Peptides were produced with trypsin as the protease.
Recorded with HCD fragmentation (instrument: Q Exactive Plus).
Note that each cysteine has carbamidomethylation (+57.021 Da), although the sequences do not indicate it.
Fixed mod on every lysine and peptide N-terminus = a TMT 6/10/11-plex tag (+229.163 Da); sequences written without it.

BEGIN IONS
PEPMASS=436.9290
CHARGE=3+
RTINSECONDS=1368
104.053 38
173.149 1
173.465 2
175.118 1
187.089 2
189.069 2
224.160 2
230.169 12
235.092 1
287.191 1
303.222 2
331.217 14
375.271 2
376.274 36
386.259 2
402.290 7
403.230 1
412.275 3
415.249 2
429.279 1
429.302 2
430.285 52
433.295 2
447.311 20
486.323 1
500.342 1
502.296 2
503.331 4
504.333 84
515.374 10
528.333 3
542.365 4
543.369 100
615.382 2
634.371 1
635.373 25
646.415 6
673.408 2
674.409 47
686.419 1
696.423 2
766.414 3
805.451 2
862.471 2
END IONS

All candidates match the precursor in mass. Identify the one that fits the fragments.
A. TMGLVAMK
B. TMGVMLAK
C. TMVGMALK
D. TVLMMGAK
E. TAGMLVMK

D, i.e. TVLMMGAK.

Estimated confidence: 99%
Annotated peaks: {"104.05": "Imm-M", "189.07": "internal MG", "224.16": "y2 2+", "230.17": "tag ion", "303.22": "a1", "331.22": "b1", "376.27": "y1", "402.29": "a2", "412.28": "b2-H2O", "429.30": "y2-H2O", "430.29": "b2", "447.31": "y2", "486.32": "y3-H2O", "504.33": "y3", "515.37": "a3", "543.37": "b3", "635.37": "y4", "646.42": "a4", "674.41": "b4", "766.41": "y5", "805.45": "b5", "862.47": "b6"}